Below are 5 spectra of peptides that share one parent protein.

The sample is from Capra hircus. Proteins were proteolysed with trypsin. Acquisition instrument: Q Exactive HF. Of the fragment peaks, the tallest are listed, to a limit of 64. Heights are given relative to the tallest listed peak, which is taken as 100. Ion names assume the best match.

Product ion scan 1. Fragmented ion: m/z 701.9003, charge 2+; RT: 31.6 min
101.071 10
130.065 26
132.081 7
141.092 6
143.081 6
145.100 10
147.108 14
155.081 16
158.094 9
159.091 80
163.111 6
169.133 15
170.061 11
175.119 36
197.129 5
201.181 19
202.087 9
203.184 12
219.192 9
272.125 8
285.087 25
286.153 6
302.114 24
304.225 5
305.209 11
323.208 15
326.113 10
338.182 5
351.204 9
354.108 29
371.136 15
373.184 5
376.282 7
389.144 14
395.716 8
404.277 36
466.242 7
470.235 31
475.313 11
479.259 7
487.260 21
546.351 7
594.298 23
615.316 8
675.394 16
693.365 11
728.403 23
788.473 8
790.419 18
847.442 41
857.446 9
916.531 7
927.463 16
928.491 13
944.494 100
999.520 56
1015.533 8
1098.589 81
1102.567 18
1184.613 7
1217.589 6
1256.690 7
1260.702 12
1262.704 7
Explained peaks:
175.119	y1 +R
487.260	y4 +PSQ
615.316	y5 +Q
728.403	y6 +L
857.446	y7 +E
928.491	y8 +A
999.520	y9 +A
404.277	b1 +(+304.21)-V
475.313	b2 +A
546.351	b3 +A
675.394	b4 +E
788.473	b5 +L
916.531	b6 +Q
158.094	y1-17
286.153	y2-17
373.184	y3-17
470.235	y4-17
376.282	a1
272.125	int(AAE)
101.071	Imm-Q
305.209	whole tag
Sequence: (+304.21)-VAAELQPSQR (prob. 0.99)

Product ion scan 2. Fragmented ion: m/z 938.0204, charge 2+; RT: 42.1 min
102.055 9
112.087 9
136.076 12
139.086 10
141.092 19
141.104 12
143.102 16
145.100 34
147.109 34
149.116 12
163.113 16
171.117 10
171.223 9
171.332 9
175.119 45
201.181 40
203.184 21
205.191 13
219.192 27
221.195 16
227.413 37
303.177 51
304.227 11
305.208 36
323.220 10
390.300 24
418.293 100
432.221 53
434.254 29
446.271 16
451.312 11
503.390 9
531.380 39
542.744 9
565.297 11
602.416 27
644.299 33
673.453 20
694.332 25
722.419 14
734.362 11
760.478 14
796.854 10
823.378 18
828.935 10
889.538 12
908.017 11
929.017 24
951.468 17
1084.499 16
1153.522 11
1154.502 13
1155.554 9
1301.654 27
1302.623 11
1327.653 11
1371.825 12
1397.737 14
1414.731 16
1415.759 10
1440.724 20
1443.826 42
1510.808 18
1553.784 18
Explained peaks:
175.119	y1 +R
303.177	y2 +Q
432.221	y3 +E
644.299	y5 +PD
418.293	b1 +(+304.21)-I
531.380	b2 +L
602.416	b3 +A
673.453	b4 +A
760.478	b5 +S
1443.826	b11
722.419	b11(2+)
951.468	y8-17
1440.724	y13-17
889.538	b6-18
390.300	a1
503.390	a2
929.017	parent-18(2+)
102.055	Imm-E
112.087	Imm-R-17
Sequence: (+304.21)-ILAASFPARPDEQR (prob. 0.99)

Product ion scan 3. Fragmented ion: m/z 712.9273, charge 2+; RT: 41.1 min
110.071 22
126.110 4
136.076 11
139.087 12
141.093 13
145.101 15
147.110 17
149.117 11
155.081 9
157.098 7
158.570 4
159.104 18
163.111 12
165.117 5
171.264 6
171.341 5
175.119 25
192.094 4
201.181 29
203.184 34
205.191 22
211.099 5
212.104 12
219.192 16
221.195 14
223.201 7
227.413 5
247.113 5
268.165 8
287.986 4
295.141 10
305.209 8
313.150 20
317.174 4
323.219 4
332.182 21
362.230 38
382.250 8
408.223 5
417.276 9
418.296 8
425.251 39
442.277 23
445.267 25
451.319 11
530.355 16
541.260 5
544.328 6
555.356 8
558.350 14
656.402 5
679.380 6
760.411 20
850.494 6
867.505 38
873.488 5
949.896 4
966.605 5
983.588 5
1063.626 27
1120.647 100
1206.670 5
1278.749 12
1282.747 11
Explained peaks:
175.119	y1 +R
442.277	y4 +PGL
555.356	y5 +L
656.402	y6 +T
867.505	y8 +PN
1063.626	y10 +PV
362.230	b1 +(+304.21)-G
558.350	b3 +PV
983.588	b7
425.251	y4-17
850.494	y8-17
1120.647	b9-17
530.355	a3
268.165	int(LPG)
295.141	int(PNT-18)
313.150	int(PNT)
408.223	int(PVPN)
Sequence: (+304.21)-GPVPNTLPGLR (prob. 0.99)

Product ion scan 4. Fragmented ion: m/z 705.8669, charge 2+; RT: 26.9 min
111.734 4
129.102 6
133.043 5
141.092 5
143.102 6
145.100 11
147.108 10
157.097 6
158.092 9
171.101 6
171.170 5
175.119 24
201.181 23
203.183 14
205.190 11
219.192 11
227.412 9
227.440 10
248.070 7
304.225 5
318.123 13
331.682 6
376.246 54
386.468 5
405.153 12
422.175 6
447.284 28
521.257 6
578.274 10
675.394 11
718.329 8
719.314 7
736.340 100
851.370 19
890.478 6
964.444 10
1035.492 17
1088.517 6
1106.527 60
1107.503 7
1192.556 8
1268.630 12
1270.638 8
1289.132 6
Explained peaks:
175.119	y1 +R
422.175	y3 +SC(+57.02)
521.257	y4 +V
578.274	y5 +G
736.340	y7 +GT
851.370	y8 +D
964.444	y9 +I
1035.492	y10 +A
376.246	b1 +(+304.21)-A
447.284	b2 +A
675.394	b4 +ID
890.478	b7 +GTG
158.092	y1-17
318.123	y2-17
405.153	y3-17
718.329	y7-18
719.314	y7-17
129.102	int(GV-28)
157.097	int(GV)
248.070	int(SC(+57.02))
133.043	Imm-C(cam)
Sequence: (+304.21)-AAIDGTGVSC(+57.02)R (prob. 0.99)

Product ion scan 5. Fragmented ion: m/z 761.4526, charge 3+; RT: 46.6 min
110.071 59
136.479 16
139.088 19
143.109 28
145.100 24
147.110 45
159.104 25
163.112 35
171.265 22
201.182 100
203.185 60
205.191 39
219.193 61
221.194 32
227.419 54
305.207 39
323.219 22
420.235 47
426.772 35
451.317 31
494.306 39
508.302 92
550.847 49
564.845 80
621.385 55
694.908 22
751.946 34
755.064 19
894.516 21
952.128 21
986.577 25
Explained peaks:
451.317	y1 +K(+304.21)
894.516	y5
420.235	b1 +(+304.21)-D
426.772	b2(2+) +K(+304.21)
508.302	b3(2+) +Y
564.845	b4(2+) +L
621.385	b5(2+) +L
751.946	b7(2+) +FN
Sequence: (+304.21)-DK(+304.21)YLLFNLSEK(+304.21) (prob. 0.99)

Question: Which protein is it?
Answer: Tensin-2 (TNS2, A0A452DSA4).

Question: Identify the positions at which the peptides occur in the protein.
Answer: AAIDGTGVSCR (51-61), ILAASFPARPDEQR (140-153), DKYLLFNLSEK (171-181), VAAELQPSQR (272-281), GPVPNTLPGLR (1003-1013).

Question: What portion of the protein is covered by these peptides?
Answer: The protein has 1409 residues and they cover 57 of them (4%).